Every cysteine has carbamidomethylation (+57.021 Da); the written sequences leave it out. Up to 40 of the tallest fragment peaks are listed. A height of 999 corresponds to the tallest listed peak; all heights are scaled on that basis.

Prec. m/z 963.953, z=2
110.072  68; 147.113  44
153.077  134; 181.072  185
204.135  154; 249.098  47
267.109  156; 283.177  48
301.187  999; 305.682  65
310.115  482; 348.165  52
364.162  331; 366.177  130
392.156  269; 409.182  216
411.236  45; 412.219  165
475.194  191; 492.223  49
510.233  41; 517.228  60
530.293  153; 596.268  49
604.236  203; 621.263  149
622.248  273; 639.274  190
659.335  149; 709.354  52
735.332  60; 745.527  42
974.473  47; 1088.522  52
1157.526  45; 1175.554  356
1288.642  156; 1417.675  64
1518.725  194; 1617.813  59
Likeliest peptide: (+43.01)-HEVTEISNTDVETQPGK [highly likely, 90%]
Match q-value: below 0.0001 | Source protein: AHNAK nucleoprotein (Ahnak, E9Q616) | Position in protein: 188-204 | Protein's organism: Mus musculus
Matched peaks: imm H at 110.07, y1 at 147.11, a1 at 153.08, b1 at 181.07, y2 at 204.14, y3-H2O at 283.18, y3 at 301.19, b2 at 310.12, b3 at 409.18, y4-H2O at 411.24, y4-NH3 at 412.22, b4-H2O at 492.22, b4 at 510.23, y5 at 530.29, b5-H2O at 621.26, b5 at 639.27, y6 at 659.34, y9 at 974.47, y10 at 1088.52, y11 at 1175.55, y12 at 1288.64, y13 at 1417.68, y14 at 1518.73

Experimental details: The sample is from Mus musculus. Biotinylated probe pulldowns from NIH3T3 cell lysates; on-bead reduction, alkylation and trypsin digestion; C18 stage-tip desalting; TMT6/TMT10 labelling or label-free; Orbitrap Eclipse with real-time search and Q Exactive HF. Protein cleavage by trypsin. Fragmentation method: HCD.